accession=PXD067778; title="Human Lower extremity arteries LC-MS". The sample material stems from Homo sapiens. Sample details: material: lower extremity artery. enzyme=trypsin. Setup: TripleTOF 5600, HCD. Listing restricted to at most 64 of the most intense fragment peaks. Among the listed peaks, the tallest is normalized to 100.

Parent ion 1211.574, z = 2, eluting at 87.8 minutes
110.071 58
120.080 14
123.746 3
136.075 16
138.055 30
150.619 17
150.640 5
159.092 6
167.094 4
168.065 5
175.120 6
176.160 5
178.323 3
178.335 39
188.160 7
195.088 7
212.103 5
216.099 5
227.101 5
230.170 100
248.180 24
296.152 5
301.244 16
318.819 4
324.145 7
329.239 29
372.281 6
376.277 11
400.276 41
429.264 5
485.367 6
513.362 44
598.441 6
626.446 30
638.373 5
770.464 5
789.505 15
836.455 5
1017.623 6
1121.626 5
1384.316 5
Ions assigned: 329.239 b1; 400.276 b2; 513.362 b3; 626.446 b4; 789.505 b5; 1017.623 b7; 301.244 a1; 372.281 a2; 485.367 a3; 167.094 internal GH-28; 195.088 internal GH; 296.152 internal HW-28; 324.145 internal HW; 110.071 H immonium; 120.080 F immonium; 136.075 Y immonium; 159.092 W immonium; 230.170 tag ion
Leading candidate: (tmt)-VALLYLDNEEEENDGHWF [90%]
Modified residues: a TMT 6/10/11-plex tag on the N-terminus
Molecular formula: C107[13C]4H157N24[15N]O36
Monoisotopic mass: 2421.1328 Da
Bonds covered: 6 of 17
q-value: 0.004
Source protein: Synemin (SYNM, O15061)
Residues: 1548-1565
Order not fixed by the main ion series: L6-D7, N8-F18